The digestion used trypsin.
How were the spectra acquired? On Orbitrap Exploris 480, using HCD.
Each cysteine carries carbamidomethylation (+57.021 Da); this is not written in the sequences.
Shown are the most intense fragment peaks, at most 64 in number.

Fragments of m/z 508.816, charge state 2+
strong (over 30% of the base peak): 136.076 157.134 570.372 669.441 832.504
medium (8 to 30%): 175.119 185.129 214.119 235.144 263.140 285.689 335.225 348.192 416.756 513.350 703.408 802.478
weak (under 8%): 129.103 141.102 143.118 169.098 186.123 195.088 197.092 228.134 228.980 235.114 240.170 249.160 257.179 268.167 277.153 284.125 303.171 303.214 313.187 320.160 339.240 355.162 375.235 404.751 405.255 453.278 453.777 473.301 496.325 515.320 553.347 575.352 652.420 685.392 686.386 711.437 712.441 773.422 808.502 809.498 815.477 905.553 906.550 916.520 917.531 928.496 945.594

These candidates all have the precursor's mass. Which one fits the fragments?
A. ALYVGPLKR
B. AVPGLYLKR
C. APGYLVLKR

Candidate A. Matched b and y ions per candidate: 14 for A, 6 for B and 5 for C.

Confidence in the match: firm, 99%
Peak annotations:
- 136.08: Y immonium
- 157.13: a2
- 175.12: y1
- 185.13: b2
- 235.14: internal YV-CO
- 249.16: internal LY-CO
- 257.18: y4++
- 263.14: internal YV
- 268.17: internal GPL
- 277.15: internal LY
- 285.69: y5++
- 303.21: y2
- 320.16: internal YVG
- 335.23: y6++
- 339.24: internal PLK
- 348.19: b3
- 416.76: y7++
- 473.30: y8++
- 496.33: y4-NH3
- 513.35: y4
- 553.35: y5-NH3
- 570.37: y5
- 652.42: y6-NH3
- 669.44: y6
- 815.48: y7-NH3
- 832.50: y7
- 945.59: y8